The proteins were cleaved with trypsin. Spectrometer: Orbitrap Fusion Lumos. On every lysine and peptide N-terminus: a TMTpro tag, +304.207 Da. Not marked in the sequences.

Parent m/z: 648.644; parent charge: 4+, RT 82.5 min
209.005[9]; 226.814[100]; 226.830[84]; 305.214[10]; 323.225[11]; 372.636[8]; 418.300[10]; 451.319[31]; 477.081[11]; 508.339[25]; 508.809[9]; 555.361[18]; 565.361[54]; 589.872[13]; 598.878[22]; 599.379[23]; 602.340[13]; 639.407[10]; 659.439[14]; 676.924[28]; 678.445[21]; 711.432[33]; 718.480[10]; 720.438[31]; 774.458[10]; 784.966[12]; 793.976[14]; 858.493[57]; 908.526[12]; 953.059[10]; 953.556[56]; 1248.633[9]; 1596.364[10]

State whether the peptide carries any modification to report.
No, none.

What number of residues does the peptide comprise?
It has 17 residues.

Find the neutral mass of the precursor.
By the relation M = (m/z − 1.00728) × 4, M is 2590.547 Da.

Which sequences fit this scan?
KTGTLSVGSFEVVIGGK [99%]

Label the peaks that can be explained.
305.214 (tag ion) | 451.319 (y1) | 508.339 (y2) | 555.361 (b5^2+) | 565.361 (y3) | 589.872 (b6-H2O^2+) | 598.878 (b6^2+) | 599.379 (b6^2+ isotope) | 639.407 (b7-H2O^2+) | 676.924 (b8^2+) | 678.445 (y4) | 711.432 (b9-H2O^2+) | 720.438 (b9^2+) | 784.966 (b10-H2O^2+) | 793.976 (b10^2+) | 858.493 (b11^2+)

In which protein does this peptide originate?
Protein BatD (batD, Q6MJI6), residues 107 to 123.

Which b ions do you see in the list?
b5, b6, b8, b9, b10 and b11.

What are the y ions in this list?
y1, y2, y3 and y4.

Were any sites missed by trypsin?
1, C-terminal to K1.